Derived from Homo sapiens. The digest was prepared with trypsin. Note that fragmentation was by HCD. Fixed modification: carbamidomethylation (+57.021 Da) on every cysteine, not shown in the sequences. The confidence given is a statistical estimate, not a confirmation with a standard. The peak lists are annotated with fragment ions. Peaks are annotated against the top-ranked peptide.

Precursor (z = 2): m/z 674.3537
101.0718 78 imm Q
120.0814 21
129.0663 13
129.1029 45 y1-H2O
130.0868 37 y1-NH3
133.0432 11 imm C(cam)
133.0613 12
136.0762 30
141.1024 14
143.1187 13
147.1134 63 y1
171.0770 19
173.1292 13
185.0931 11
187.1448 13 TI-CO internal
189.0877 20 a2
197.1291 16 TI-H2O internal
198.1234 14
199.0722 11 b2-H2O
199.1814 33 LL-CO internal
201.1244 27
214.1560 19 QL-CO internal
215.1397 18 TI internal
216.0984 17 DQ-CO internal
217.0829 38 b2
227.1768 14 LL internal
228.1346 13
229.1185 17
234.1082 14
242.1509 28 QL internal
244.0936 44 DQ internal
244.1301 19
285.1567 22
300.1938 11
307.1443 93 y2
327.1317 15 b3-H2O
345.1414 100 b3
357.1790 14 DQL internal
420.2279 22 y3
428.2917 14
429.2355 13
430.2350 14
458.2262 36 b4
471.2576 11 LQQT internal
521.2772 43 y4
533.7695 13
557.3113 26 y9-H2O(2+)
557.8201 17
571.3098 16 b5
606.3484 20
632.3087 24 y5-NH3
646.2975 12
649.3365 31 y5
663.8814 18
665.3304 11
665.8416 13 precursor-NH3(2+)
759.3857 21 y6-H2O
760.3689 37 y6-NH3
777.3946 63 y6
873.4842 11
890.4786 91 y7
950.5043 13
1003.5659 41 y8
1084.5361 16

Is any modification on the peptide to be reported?
No, nothing to report.

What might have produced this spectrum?
1. TDQLLQQTICK 0.99